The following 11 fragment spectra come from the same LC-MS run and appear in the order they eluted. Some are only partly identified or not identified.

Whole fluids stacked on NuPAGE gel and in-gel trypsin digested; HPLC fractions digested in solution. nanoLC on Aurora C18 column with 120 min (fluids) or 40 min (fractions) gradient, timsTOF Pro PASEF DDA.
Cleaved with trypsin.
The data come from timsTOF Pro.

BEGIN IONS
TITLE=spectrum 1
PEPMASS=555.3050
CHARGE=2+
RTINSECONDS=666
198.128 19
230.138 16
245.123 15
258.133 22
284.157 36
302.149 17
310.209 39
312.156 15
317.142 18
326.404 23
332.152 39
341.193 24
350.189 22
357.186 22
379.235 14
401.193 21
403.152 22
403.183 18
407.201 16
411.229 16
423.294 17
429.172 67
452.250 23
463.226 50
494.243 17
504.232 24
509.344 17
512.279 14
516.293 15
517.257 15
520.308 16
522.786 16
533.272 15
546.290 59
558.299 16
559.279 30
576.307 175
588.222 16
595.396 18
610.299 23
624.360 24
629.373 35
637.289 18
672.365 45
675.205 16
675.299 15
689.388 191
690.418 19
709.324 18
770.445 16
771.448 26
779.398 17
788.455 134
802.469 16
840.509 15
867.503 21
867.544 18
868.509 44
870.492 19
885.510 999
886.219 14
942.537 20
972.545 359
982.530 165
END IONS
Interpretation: HSPVILNSSR
Confidence in the match: 0.99
Molecular formula: C47H80N16O15; Mass error: -3.1 ppm; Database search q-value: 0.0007; Measured neutral mass: 1108.595 Da; Stretches of unproven order: N7-R10
Labelled peaks: y(4) = 463.23; y(5) = 576.31; y(6) = 689.39; y(7) = 788.46; y(8) = 885.51; y(9) = 972.55; y(2)-NH3 = 245.12; y(3)-NH3 = 332.15; y(5)-H2O = 558.30; y(5)-NH3 = 559.28; y(6)-NH3 = 672.37; y(7)-H2O = 770.45; y(8)-H2O = 867.50; b(5)-H2O = 516.29; b(6)-H2O = 629.37; precursor-H2O++ = 546.29; int(SPV) = 284.16; int(PVI) = 310.21; int(PVIL) = 423.29

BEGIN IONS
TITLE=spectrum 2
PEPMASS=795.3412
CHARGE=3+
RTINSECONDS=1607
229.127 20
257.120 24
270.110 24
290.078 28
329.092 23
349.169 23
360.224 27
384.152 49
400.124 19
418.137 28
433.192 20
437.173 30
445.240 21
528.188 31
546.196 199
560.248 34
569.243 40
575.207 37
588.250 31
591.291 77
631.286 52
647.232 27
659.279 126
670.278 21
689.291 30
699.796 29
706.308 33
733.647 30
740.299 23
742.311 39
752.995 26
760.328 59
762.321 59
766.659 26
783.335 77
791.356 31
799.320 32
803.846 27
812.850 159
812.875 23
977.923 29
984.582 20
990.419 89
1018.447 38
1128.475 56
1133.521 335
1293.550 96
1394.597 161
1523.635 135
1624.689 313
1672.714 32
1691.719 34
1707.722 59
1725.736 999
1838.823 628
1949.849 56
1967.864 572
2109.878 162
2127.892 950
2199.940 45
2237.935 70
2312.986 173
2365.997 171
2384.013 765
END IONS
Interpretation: AGGAC[Carbamidomethyl]EITTETC[Carbamidomethyl]PSDKDAC[Carbamidomethyl]AAAK
Confidence in the match: 0.99
Molecular formula: C93H154N28O39S3; Mass error: -3.0 ppm; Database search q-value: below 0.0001; Source protein: Neurotoxin 3FTx-RI-like (LOC109111124, A0A8C1DG16); Measured neutral mass: 2383.002 Da; Stretches of unproven order: P13-K16, A18-C19, A20-K23
Labelled peaks: y(4) = 360.22; y(6) = 591.29; y(7) = 706.31; y(11) = 1133.52; y(12) = 1293.55; y(13) = 1394.60; y(14) = 1523.64; y(14)++ = 762.32; y(15) = 1624.69; y(15)++ = 812.85; y(16) = 1725.74; y(17) = 1838.82; y(18) = 1967.86; y(19) = 2127.89; y(20)+++ = 733.65; y(21)++ = 1128.48; y(22) = 2312.99; b(4) = 257.12; b(6) = 546.20; b(7) = 659.28; b(8) = 760.33; b(10) = 990.42; y(7)-NH3 = 689.29; y(10)-H2O = 1018.45; y(15)-H2O++ = 803.85; y(16)-H2O = 1707.72; y(18)-H2O = 1949.85; y(19)-H2O = 2109.88; b(6)-H2O = 528.19; b(8)-H2O = 742.31; a(4) = 229.13; a(7) = 631.29; precursor = 2384.01; int(C[Carbamidomethyl]E) = 290.08; int(GAC[Carbamidomethyl]E) = 418.14; int(TTET) = 433.19

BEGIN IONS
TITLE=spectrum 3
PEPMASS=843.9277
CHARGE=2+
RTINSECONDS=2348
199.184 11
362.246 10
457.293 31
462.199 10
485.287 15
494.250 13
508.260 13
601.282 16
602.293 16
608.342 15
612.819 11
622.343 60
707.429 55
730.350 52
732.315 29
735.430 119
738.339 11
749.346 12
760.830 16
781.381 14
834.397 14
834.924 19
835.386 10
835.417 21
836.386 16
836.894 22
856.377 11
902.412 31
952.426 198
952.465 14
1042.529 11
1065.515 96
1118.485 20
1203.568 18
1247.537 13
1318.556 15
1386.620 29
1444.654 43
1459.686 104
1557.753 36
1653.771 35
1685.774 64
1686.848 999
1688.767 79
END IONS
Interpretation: KVWAHLPNC[Carbamidomethyl]TSAFR
Confidence in the match: 0.90
Molecular formula: C76H115N23O19S; Mass error: -3.1 ppm; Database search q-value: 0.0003; Measured neutral mass: 1685.841 Da; Stretches of unproven order: K1-V2, W3-A4, P7-R14
Labelled peaks: y(8) = 952.43; y(9) = 1065.52; y(12) = 1459.69; y(12)++ = 730.35; b(4) = 485.29; b(5) = 622.34; b(6) = 735.43; a(4) = 457.29; precursor-H2O++ = 834.92; precursor-NH3++ = 835.42; precursor = 1686.85; int(VWAH) = 494.25

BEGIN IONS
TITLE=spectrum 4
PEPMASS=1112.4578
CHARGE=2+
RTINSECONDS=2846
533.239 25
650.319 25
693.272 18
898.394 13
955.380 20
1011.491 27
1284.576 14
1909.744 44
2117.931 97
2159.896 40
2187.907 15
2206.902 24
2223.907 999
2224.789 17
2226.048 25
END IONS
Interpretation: NTVM[Oxidation]AC[Carbamidomethyl]C[Carbamidomethyl]SSADITM[Oxidation]C[Carbamidomethyl]LTEK
Confidence in the match: 0.90
Molecular formula: C85H146N24O35S5; Mass error: +1.1 ppm; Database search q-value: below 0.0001; Measured neutral mass: 2222.901 Da; Stretches of unproven order: N1-V3, M4-A5, C7-S8, S9-D11, T13-M14, C15-K19
Labelled peaks: y(5) = 650.32; y(7) = 898.39; y(8) = 1011.49; y(11) = 1284.58; y(16) = 1909.74; y(16)++ = 955.38; b(5) = 533.24; b(6) = 693.27; precursor = 2223.91

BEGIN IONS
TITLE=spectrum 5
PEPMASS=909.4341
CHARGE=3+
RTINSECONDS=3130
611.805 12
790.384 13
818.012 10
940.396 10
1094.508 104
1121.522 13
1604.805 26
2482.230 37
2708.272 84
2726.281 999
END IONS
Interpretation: EDIKYENTEPVWKPSYADGETVR
Confidence in the match: 0.60
Measured neutral mass: 2725.280 Da
Labelled peaks: y(10) = 1094.51; y(11)++ = 611.81; y(14) = 1604.81; y(20)+++ = 790.38; y(21) = 2482.23; precursor = 2726.28

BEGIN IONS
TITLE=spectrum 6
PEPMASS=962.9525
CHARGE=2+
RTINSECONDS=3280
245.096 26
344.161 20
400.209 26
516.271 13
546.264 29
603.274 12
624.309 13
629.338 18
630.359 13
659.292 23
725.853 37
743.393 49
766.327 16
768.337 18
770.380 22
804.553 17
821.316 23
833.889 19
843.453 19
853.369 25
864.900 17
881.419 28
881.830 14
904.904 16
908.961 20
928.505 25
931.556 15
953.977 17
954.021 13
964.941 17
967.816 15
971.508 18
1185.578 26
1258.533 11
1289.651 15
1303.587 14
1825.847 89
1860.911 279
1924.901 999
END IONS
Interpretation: VPM[Oxidation]MYQSTEVNIGHFR
Confidence in the match: 0.75
Lower-ranked matches: VPMM[Oxidation]YQSTEVNIGHFR (0.15)
Measured neutral mass: 1923.890 Da
Labelled peaks, taking the likeliest candidate: y(4) = 516.27; y(6) = 743.39; y(8) = 971.51; y(12)++ = 725.85; y(14)++ = 864.90; y(15) = 1825.85; b(3) = 344.16; b(6) = 766.33; b(7) = 853.37; y(15)-NH3++ = 904.90; precursor = 1924.90

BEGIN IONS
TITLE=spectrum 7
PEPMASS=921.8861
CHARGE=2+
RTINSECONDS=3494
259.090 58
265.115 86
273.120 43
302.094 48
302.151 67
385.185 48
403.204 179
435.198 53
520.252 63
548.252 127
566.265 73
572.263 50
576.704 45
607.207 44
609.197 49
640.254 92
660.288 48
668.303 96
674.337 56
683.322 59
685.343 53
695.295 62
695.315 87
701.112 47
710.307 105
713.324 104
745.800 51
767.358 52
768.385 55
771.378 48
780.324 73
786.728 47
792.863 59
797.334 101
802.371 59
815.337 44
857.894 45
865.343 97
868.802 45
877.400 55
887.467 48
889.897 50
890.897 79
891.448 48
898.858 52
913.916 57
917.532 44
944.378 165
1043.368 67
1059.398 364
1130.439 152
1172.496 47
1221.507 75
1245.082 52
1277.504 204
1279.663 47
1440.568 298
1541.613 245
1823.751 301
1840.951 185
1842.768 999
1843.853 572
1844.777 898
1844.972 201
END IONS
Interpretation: LGMTYFADM[Oxidation]SNEEYR
Confidence in the match: 0.99
Molecular formula: C79H115N19O28S2; Mass error: -1.3 ppm; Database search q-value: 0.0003; Measured neutral mass: 1841.758 Da; Stretches of unproven order: G2-M3, N11-R15
Labelled peaks: y(5) = 710.31; y(6) = 797.33; y(7) = 944.38; y(8) = 1059.40; y(9) = 1130.44; y(10) = 1277.50; y(11) = 1440.57; y(12) = 1541.61; y(14)++ = 865.34; b(3) = 302.15; b(4) = 403.20; b(5) = 566.27; b(6) = 713.32; b(4)-H2O = 385.19; b(5)-H2O = 548.25; b(6)-H2O = 695.32; precursor = 1842.77

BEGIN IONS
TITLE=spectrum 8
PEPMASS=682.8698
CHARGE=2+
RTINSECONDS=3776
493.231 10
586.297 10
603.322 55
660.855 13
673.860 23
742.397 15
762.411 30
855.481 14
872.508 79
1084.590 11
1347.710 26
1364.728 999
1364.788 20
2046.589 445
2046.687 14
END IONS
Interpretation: YTLDLRPPFSR
Confidence in the match: 0.60
Measured neutral mass: 1363.725 Da
Labelled peaks: y(5) = 603.32; y(7) = 872.51; b(4) = 493.23; b(6) = 762.41; y(5)-NH3 = 586.30; y(6)-NH3 = 742.40; y(7)-NH3 = 855.48; precursor-H2O++ = 673.86; precursor = 1364.73

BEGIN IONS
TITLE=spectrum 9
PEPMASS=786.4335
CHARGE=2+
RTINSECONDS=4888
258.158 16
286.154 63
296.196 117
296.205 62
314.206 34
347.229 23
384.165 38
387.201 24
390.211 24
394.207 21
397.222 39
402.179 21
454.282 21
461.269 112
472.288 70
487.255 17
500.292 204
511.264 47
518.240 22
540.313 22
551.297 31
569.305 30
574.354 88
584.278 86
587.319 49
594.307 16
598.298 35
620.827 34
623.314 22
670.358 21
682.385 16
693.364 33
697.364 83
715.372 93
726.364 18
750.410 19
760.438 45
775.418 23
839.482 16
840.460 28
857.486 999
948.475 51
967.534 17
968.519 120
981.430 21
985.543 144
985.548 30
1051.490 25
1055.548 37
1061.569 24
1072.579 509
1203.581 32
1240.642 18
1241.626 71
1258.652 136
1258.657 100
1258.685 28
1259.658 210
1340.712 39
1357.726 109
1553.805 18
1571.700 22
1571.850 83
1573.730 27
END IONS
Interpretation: ITVWSQPWLNSLK
Confidence in the match: 0.99
Molecular formula: C75H114N18O19; Mass error: +1.1 ppm; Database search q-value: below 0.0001; Measured neutral mass: 1570.852 Da; Stretches of unproven order: I1-T2, S11-K13
Labelled peaks: y(3) = 347.23; y(4) = 461.27; y(5) = 574.35; y(6) = 760.44; y(7) = 857.49; y(8) = 985.55; y(9) = 1072.58; y(10) = 1258.66; y(11) = 1357.73; b(3) = 314.21; b(4) = 500.29; b(5) = 587.32; b(6) = 715.37; y(7)-H2O = 839.48; y(7)-NH3 = 840.46; y(8)-H2O = 967.53; y(8)-NH3 = 968.52; y(9)-NH3 = 1055.55; y(10)-H2O = 1240.64; y(10)-NH3 = 1241.63; y(10)-H2O++ = 620.83; y(11)-NH3 = 1340.71; y(11)-H2O++ = 670.36; b(3)-H2O = 296.20; b(5)-H2O = 569.31; b(6)-H2O = 697.36; a(4) = 472.29; precursor = 1571.85; int(VW-CO) = 258.16; int(VW) = 286.15; int(WSQ-H2O) = 384.17; int(TVW) = 387.20; int(PWL) = 397.22; int(WSQ) = 402.18; int(PWLN) = 511.26; int(PWLNS) = 598.30

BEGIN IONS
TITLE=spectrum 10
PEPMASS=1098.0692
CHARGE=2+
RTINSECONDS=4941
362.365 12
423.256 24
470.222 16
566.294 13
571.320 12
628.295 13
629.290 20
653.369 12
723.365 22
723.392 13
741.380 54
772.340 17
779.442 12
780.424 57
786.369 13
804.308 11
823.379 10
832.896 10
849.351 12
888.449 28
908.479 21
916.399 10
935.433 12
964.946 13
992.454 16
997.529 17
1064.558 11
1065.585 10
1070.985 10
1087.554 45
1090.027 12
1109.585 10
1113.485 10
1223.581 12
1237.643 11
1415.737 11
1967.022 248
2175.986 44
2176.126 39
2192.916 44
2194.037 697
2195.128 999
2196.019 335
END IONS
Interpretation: IDPGSGTLFAQSLQGQFSITK
Confidence in the match: 0.90
Molecular formula: C98H155N25O32; Mass error: -1.4 ppm; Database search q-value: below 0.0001; Measured neutral mass: 2194.124 Da; Stretches of unproven order: I1-D2, P3-S5, G6-T7, A10-Q11, S12-L13, Q16-K21
Labelled peaks: y(6) = 723.39; y(7) = 780.42; y(8) = 908.48; y(19) = 1967.02; b(5) = 470.22; b(7) = 628.30; b(8) = 741.38; b(9) = 888.45; b(11) = 1087.55; b(14) = 1415.74; b(8)-H2O = 723.37; precursor = 2195.13

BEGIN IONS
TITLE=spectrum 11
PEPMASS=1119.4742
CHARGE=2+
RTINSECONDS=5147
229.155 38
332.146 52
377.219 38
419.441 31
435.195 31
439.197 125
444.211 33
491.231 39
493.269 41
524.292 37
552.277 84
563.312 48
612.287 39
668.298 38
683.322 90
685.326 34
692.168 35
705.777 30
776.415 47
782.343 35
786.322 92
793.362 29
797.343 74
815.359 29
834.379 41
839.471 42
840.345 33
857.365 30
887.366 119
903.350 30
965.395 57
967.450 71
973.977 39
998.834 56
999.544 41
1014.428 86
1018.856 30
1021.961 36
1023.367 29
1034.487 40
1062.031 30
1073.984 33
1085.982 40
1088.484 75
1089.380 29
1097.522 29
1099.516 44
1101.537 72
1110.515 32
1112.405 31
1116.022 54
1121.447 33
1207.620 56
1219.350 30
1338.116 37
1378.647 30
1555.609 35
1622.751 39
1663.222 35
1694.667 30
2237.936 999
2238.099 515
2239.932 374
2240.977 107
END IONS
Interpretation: FYQIMDYFDQTGFM[Oxidation]AC[Carbamidomethyl]GK
Confidence in the match: 0.90
Molecular formula: C101H140N22O30S3; Mass error: +3.2 ppm; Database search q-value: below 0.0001; Measured neutral mass: 2236.934 Da; Stretches of unproven order: F1-Q3, D6-Q10, G12-M14, A15-K18
Labelled peaks: y(4) = 435.20; y(7) = 786.32; y(8) = 887.37; y(13) = 1555.61; b(3) = 439.20; b(4) = 552.28; b(5) = 683.32